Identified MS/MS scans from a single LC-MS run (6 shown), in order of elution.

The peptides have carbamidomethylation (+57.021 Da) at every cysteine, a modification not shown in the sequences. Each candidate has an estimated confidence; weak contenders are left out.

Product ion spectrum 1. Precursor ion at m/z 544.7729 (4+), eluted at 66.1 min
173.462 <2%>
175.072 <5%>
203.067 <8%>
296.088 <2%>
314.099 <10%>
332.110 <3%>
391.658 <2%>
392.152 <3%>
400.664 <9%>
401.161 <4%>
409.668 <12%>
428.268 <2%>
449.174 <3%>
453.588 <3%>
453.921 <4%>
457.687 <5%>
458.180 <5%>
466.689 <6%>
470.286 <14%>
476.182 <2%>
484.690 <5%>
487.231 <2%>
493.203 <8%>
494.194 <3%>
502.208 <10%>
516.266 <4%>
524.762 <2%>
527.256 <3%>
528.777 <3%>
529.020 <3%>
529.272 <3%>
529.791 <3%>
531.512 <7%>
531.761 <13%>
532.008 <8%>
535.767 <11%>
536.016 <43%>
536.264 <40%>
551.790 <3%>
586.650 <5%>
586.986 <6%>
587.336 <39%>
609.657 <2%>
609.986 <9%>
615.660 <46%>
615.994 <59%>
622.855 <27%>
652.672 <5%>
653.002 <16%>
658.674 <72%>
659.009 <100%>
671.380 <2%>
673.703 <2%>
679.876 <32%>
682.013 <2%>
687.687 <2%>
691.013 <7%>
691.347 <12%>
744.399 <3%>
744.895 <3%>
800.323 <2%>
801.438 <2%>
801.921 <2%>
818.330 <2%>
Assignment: DSESRNENASFPRTPELVK [0.99]
PTMs: none; Bonds covered: 9 of 18; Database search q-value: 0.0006; Protein: Reticulon-4 (Rtn4, Q99P72); Protein's organism: Mus musculus; Measured neutral mass: 2175.062 Da
Peak assignments: 659.009 y17+++ isotope | 658.674 y17+++ | 615.994 y16+++ isotope | 615.660 y16+++ | 587.336 y10++ | 679.876 y12++ | 622.855 y11++ | 470.286 y8++ | 409.668 b7++ | 314.099 b3-H2O+ | 502.208 b9++ | 400.664 b7-H2O++ | 203.067 b2+ | 493.203 b9-H2O++ | 586.986 y15+++ isotope | 466.689 b8++ | 175.072 a2+ | 457.687 b8-H2O++ | 586.650 y15+++ | 458.180 b8-NH3++ | 453.921 y12+++ isotope | 453.588 y12+++ | 744.895 y13++ isotope | 332.110 b3+ | 744.399 y13++ | 687.687 y18+++ | 818.330 b7+ | 800.323 b7-H2O+ | 487.231 int(ESRN)

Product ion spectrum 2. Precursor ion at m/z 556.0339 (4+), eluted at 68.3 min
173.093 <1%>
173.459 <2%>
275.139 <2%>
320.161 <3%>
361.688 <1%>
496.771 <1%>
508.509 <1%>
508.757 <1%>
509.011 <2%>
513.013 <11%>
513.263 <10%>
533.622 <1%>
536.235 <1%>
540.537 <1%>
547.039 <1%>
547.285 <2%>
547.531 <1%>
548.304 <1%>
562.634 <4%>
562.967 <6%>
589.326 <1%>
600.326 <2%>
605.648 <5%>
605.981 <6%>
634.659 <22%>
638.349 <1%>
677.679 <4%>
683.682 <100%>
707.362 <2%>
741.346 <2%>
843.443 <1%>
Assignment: TAFSESEDDESRPAVALIRK [0.90]
PTMs: none; Bonds covered: 6 of 19; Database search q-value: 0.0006; Protein: E3 ubiquitin-protein ligase (Hectd1, F8WIE5); Protein's organism: Mus musculus; Measured neutral mass: 2220.106 Da
Peak assignments: 683.682 y18+++ | 634.659 y17+++ | 513.013 y18++++ | 513.263 y18++++ isotope | 605.981 y16+++ isotope | 562.967 y15+++ isotope | 605.648 y16+++ | 562.634 y15+++ | 320.161 b3+ | 707.362 y19+++ | 843.443 y15++ | 536.235 b5+ | 173.093 b2+ | 533.622 y14+++

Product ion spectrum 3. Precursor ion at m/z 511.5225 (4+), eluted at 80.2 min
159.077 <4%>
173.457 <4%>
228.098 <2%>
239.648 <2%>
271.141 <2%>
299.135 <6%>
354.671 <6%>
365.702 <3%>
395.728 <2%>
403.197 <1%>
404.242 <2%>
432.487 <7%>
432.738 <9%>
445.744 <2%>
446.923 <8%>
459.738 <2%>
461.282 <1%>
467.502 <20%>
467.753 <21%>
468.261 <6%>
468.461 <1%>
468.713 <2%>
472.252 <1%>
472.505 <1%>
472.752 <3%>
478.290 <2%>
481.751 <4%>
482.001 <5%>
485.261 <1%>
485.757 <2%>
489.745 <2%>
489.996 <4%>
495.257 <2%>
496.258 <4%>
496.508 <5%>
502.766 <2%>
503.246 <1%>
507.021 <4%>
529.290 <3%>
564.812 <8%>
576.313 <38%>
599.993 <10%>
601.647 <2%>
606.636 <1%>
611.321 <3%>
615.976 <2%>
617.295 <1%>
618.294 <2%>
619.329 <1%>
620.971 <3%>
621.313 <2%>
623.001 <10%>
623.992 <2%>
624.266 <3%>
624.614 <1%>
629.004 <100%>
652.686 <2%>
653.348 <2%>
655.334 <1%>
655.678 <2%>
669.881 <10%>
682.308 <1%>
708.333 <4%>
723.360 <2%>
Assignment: SASAPAAHLFDSSQLVSARK [0.90]
PTMs: none; Bonds covered: 6 of 19; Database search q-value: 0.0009; Protein: Junction-mediating and -regulatory protein (Jmy, Q9QXM1); Protein's organism: Mus musculus; Measured neutral mass: 2042.061 Da
Peak assignments: 629.004 y18+++ | 576.313 y16+++ | 599.993 y17+++ | 299.135 b4-H2O+ | 159.077 b2+ | 507.021 p-H2O++++ | 228.098 b3-H2O+ | 652.686 y19+++ | 619.329 y11++ | 461.282 y4+

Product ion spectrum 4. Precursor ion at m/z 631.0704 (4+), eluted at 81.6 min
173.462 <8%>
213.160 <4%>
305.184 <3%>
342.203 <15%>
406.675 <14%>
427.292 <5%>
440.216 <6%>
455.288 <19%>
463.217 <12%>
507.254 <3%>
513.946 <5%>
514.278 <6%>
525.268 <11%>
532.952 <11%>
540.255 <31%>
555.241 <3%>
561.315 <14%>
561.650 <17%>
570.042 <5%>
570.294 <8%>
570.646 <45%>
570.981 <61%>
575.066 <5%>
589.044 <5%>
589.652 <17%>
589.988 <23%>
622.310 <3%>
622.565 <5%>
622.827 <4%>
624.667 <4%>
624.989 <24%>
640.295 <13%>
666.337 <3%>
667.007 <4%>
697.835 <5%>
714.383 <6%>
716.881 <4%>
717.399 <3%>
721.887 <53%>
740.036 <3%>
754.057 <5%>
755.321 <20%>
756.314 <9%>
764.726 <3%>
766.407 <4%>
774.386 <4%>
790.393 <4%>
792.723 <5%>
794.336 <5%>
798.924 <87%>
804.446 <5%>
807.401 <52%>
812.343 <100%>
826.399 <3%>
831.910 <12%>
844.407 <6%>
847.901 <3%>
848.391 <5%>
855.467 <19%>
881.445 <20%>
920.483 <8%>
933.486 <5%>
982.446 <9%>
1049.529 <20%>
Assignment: FNAKPGVIDSKGDIPGLGDDGYGTK [0.99]
PTMs: none; Bonds covered: 10 of 24; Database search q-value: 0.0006; Protein: Disks large homolog 2 (Dlg2, Q91XM9); Protein's organism: Mus musculus; Measured neutral mass: 2520.252 Da
Peak assignments: 812.343 y8+ | 798.924 b16++ | 570.981 b17+++ isotope | 721.887 b14++ | 570.646 b17+++ | 540.255 y11++ | 589.988 b18+++ isotope | 755.321 y7+ | 855.467 b17++ | 589.652 b18+++ | 406.675 y8++ | 640.295 y6+ | 463.217 y9++ | 532.952 b16+++ | 525.268 y5+ | 982.446 y10+ | 514.278 b15+++ isotope | 440.216 int(PGLGD) | 754.057 y23+++ | 794.336 y8-H2O+ | 513.946 b15+++ | 213.160 int(VI) | 555.241 int(PGLGDD) | 305.184 y3+ | 666.337 b20+++ | 507.254 y5-H2O+ | 847.901 y17++

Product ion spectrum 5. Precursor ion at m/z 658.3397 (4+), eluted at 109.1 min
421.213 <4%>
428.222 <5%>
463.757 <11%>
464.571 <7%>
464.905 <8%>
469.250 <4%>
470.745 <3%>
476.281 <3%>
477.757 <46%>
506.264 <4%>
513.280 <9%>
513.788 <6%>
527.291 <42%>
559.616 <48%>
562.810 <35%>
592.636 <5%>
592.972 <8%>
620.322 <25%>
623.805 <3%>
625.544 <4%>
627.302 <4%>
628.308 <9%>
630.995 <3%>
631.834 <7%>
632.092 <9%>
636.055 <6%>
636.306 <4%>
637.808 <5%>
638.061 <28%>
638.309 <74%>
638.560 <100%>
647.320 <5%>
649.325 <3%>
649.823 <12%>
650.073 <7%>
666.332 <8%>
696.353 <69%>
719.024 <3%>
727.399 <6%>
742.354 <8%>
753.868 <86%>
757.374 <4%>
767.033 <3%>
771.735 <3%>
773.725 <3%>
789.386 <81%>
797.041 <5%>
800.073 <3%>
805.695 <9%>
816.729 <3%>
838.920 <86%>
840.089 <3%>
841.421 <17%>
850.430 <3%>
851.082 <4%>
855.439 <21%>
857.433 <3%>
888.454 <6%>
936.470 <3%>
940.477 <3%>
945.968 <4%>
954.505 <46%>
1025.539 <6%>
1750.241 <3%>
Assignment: IAAHSFDLVVADPPYLSEECLRK [0.90]
PTMs: only the fixed ones; Bonds covered: 6 of 22; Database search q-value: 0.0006; Protein: EEF1A lysine methyltransferase 1 (Eef1akmt1, Q9CY45); Protein's organism: Mus musculus; Measured neutral mass: 2629.330 Da
Peak assignments: 838.920 y14++ | 753.868 y12++ | 789.386 y13++ | 696.353 y11++ | 559.616 y14+++ | 954.505 b9+ | 477.757 b9++ | 527.291 b10++ | 562.810 b11++ | 620.322 b12++ | 855.439 b8+ | 464.905 y11+++ isotope | 592.972 y15+++ isotope | 742.354 b7+ | 464.571 y11+++ | 888.454 y15++ | 592.636 y15+++ | 428.222 b8++

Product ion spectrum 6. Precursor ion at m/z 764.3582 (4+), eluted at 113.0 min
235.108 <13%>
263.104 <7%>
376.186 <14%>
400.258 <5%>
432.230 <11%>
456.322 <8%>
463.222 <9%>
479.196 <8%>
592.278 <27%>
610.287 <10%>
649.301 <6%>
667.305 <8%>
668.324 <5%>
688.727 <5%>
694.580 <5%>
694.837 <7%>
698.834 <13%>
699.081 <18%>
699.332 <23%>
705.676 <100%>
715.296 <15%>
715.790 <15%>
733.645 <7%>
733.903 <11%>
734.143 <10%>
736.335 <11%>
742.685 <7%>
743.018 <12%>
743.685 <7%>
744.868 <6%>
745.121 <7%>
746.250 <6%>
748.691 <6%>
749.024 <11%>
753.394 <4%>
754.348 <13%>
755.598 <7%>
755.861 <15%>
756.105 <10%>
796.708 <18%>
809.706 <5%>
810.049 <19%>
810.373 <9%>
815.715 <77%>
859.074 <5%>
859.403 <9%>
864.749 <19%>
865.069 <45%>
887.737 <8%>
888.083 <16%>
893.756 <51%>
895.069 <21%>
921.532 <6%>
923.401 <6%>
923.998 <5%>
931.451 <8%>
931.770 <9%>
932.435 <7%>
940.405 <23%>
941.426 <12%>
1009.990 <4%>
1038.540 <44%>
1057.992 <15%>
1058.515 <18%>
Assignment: DFISFGSGEPPASEYHSFVLYHNNSPR [0.90]
PTMs: none; Bonds covered: 8 of 26; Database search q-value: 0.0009; Protein: Dedicator of cytokinesis protein 4 (Dock4, P59764); Protein's organism: Mus musculus; Measured neutral mass: 3053.404 Da
Peak assignments: 705.676 y18+++ | 815.715 y22+++ | 893.756 y24+++ | 592.278 b5-H2O+ | 699.332 y25++++ 2nd isotope | 940.405 b9+ | 864.749 y23+++ | 796.708 y21+++ | 699.081 y25++++ isotope | 1057.992 y18++ | 376.186 b3+ | 754.348 b7+ | 698.834 y25++++ | 235.108 a2+ | 749.024 y19+++ isotope | 736.335 b7-H2O+ | 610.287 b5+ | 463.222 b4+ | 667.305 b6+ | 931.451 y25+++ | 263.104 b2+ | 649.301 b6-H2O+ | 748.691 y19+++

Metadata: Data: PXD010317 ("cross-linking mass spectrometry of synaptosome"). Organism of origin: Mus musculus. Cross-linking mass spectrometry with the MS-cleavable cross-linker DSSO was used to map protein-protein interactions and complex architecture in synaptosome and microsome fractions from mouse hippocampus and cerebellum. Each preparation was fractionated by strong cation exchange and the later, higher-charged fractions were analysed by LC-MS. Experimental condition: run type: fraction series; strain: C57BL/6; material: cerebellum; extract: synaptosome fraction; treatment: DSSO cross-linking; fraction: SCX fraction 17. The proteins underwent trypsin digestion. Instrument: LTQ Orbitrap Elite (fragmentation by CID).